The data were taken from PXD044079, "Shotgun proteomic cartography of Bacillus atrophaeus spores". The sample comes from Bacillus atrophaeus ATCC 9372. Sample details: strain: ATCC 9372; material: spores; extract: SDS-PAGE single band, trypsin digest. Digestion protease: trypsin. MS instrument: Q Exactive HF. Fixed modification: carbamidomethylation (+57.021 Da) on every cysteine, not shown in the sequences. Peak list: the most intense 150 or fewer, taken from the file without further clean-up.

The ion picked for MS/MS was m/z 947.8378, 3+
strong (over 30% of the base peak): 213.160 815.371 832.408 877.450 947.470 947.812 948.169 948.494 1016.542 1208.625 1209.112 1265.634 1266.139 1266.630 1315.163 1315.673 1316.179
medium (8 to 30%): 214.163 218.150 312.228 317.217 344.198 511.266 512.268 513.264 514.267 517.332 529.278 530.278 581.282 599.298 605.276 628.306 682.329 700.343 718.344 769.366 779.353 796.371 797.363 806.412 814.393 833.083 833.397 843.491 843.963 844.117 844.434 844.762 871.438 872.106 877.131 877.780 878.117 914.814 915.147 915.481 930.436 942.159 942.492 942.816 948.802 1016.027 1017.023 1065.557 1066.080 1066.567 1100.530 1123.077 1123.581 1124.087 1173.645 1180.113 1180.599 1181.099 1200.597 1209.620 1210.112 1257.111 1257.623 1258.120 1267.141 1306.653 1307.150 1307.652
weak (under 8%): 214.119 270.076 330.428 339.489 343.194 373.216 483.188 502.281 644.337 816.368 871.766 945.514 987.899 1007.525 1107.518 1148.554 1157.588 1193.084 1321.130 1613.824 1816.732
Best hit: VLVNGNDVTEDIRKDEVSNQVSIVAK
Estimated probability: 0.90
PTMs: none
Elemental formula: C120H205N35O44
Calculated mass: 2840.4880 Da
Mass error: +1.3 ppm
Intensity explained: 46%
Bonds covered: 13 of 25
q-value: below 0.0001
Protein: Cytidylate kinase (cmk, A0ABM5LY80)
Protein's organism: Bacillus atrophaeus
Order not fixed by the main ion series: T9-D11, I12-D15, E16-V21, S22-I23, A25-K26
Peak annotations:
  213.160 b2
  214.163 b2 13C
  218.150 y2
  312.228 b3
  317.217 y3
  517.332 y5
  843.491 y15^2+
  914.814 y25^3+
  915.147 y25^3+ 13C
  915.481 y25^3+ 13C2
  942.159 p-17^3+
  942.492 p-17^3+ 13C
  1007.525 y18-17^2+
  1016.027 y18^2+
  1065.557 y19^2+
  1123.077 y20^2+
  1123.581 y20^2+ 13C
  1124.087 y20^2+ 13C2
  1173.645 y11
  1180.113 y21^2+
  1208.625 y22^2+
  1257.111 y23-17^2+
  1257.623 y23-17^2+ 13C
  1258.120 y23-17^2+ 13C2
  1265.634 y23^2+
  1266.139 y23^2+ 13C
  1266.630 y23^2+ 13C2
  1267.141 y23^2+ 13C3
  1306.653 y24-17^2+
  1307.150 y24-17^2+ 13C
  1307.652 y24-17^2+ 13C2
  1315.163 y24^2+
  1315.673 y24^2+ 13C
  1316.179 y24^2+ 13C2